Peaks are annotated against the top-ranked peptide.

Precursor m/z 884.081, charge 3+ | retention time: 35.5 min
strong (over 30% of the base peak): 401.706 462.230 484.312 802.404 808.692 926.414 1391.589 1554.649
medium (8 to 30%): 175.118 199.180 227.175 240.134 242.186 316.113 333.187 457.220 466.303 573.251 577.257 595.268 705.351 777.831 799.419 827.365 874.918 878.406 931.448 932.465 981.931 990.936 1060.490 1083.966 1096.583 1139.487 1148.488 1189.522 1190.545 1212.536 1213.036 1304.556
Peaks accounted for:
y(1) +R: 175.118
y(3) +SA: 333.187
y(4) +E: 462.230
y(5) +D: 577.257
y(6) +K: 705.351
y(7) +P: 802.404
y(7)++: 401.706
y(8) +E: 931.448
y(9) +E: 1060.490
y(10) +E: 1189.522
y(10)++: 595.268
y(11) +D: 1304.556
y(12) +S: 1391.589
y(13) +Y: 1554.649
y(13)++: 777.831
y(14)++ +V: 827.365
y(16)++ +PT: 926.414
y(17)++ +E: 990.936
y(19)++ +GE: 1083.966
y(20)++ +E: 1148.488
y(21)++ +K: 1212.536
y(21)+++: 808.692
b(2) +LL: 227.175
b(4) +KE: 484.312
b(7) +GEE: 799.419
b(10) +PTV: 1096.583
y(8)-H2O++: 457.220
y(17)-H2O++: 981.931
y(20)-H2O++: 1139.487
b(4)-H2O: 466.303
a(2): 199.180
p-NH3+++: 878.406
internal LK: 242.186
internal EGE: 316.113
y(21)++ isotope: 1213.036
Ranking:
- LLKEGEEPTVYSDEEEPKDESAR - 99%
PTMs: none | Formula: C112H176N28O46 | Matched intensity: 94% | Bond coverage: 18 of 22 | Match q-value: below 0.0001 | Species: Homo sapiens | Measured neutral mass: 2649.221 Da | Stretches of unproven order: G5-E6, P8-T9, S21-A22

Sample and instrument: Taxonomy: Homo sapiens. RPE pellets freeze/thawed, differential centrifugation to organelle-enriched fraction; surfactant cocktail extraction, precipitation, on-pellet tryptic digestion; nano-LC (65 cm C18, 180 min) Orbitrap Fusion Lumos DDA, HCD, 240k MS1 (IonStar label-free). The sample: material: retinal pigment epithelium, organelle-enriched fraction; clinical group: early AMD (Minnesota Grading System stage 2). Digestion: trypsin. The measurements were made on Orbitrap Fusion Lumos.